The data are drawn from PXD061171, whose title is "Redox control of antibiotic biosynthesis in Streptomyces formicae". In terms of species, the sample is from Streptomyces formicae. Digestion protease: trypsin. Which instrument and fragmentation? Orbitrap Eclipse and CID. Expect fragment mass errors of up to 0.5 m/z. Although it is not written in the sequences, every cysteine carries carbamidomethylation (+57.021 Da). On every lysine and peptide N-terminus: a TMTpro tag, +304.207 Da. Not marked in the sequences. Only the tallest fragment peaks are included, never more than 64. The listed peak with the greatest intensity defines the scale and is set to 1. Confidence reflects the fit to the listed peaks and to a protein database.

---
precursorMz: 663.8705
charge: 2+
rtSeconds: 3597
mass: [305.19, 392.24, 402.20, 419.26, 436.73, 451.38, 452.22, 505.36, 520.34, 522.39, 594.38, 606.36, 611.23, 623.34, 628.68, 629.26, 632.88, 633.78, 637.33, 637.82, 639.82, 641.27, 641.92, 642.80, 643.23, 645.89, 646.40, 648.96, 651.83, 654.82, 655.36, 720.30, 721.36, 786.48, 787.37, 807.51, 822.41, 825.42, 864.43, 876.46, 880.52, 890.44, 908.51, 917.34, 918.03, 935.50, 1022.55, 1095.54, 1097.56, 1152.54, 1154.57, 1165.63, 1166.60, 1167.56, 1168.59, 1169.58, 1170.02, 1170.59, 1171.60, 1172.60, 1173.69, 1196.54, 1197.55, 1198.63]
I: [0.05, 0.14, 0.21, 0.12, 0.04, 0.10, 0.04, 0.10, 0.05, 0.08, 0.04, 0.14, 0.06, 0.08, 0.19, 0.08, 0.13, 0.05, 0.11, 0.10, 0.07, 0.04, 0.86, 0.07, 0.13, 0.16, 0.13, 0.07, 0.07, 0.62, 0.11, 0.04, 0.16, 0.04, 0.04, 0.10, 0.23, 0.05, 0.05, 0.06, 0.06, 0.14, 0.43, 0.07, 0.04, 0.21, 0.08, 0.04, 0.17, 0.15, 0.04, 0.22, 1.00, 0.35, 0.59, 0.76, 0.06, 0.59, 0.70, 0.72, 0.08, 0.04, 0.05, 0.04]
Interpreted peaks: y3 419.26, y4 520.34, y7 721.36, y8 822.41, y9 935.50, b1 392.24, b2 505.36, b3 606.36, b5 720.30, b6 807.51, b7 908.51, b9 1152.54, y2-NH3 305.19, y3-NH3 402.20, b7-H2O 890.44, a7 880.52, b4-NH3 or y6-H2O 646.40, parent-H2O^2 654.82
Best candidate: SLTGGSTPFR (confident)
Chemical formula: C52[13C]7H96N14[15N]2O18; Share of listed intensity explained: 27%; Source protein: Transcriptional regulator, GntR family (KY5_5188, A0A291QFB4); Protein positions: 87-96; Stretches of unproven order: P8-F9